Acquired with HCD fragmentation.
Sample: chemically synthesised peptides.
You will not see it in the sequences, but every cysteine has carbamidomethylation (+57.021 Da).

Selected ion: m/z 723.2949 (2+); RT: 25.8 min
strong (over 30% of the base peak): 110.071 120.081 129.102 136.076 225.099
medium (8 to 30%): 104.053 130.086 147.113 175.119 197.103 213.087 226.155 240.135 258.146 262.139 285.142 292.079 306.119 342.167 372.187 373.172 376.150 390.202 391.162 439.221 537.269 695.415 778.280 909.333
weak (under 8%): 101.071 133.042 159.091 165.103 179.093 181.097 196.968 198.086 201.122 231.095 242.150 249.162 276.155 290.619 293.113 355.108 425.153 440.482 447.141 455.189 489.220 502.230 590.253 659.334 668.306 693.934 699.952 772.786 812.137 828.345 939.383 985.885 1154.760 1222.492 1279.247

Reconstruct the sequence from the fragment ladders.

The precursor's neutral mass is 1444.575 Da, given m/z 723.2949 and charge 2+.

From a start of water plus a proton (19.018), the y ions read from the C-terminal end:
y1 147.113: +128.095 = K
y2 262.139: +115.026 = D
y3 390.202: +128.063 = Q
y4 537.269: +147.067 = F
y5 668.306: +131.037 = M
y6 828.345: +160.039 = C(+57.02)
From the final y ion to the full peptide (MH+): 617.24 = a gap that this step does not resolve

From a start of one proton (1.007), the b ions read from the N-terminal end:
b2 225.099: +224.092 = a gap, perhaps H + S
b4 455.189: +230.090 = a gap, perhaps E + T, or M + V
b6 778.280: +323.091 = a gap, perhaps C(+57.02) + Y
b7 909.333: +131.053 = M

The complement of y 828.345 lies 163.06 from b 455.189: Y

Partial sequence: {224.092}{230.090}YCMFQDK.

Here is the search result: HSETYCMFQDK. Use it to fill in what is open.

224.092 = HS (calculated 224.091)
230.090 = ET (calculated 230.090)
The peptide's calculated mass is 1444.575 Da.

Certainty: secure
Peaks accounted for: immonium Q at 101.071; immonium M at 104.053; immonium H at 110.071; immonium F at 120.081; y1-H2O at 129.102; y1-NH3 at 130.086; immonium C(cam) at 133.042; immonium Y at 136.076; y1 at 147.113; a2 at 197.103; b2 at 225.099; y2 at 262.139; CM internal at 292.079; y3-H2O at 372.187; y3-NH3 at 373.172; y3 at 390.202; FQD internal at 391.162; TYC internal at 425.153; b4 at 455.189; y4 at 537.269; y5 at 668.306; b6 at 778.280; y6 at 828.345; b7 at 909.333